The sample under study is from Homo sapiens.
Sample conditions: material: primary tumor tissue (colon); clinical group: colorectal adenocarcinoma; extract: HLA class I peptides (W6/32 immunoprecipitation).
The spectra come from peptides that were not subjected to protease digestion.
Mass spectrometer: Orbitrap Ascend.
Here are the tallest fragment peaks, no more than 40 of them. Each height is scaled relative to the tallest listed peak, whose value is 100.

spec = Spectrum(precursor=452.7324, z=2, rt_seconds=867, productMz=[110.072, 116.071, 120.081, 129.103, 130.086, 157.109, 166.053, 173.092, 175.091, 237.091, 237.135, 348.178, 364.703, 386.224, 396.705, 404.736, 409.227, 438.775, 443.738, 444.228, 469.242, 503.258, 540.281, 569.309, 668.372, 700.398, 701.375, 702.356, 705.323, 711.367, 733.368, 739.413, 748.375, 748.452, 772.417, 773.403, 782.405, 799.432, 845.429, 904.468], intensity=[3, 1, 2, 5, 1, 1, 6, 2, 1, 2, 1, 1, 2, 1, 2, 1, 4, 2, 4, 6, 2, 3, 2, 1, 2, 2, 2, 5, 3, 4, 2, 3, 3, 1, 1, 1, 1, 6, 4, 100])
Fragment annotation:
  166.053 y1+
  237.091 y2+
  705.323 y7+
  569.309 b6+
  668.372 b7+
  739.413 b8+
  173.092 y2-CH4SO+
What it could be:
1. KAPGTNVAM(+15.99) - probable, 90%
Formula: C37H65N11O13S
Mass error: +2.0 ppm
Cleavages seen: 4 of 8
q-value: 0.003
Measured neutral mass: 903.450 Da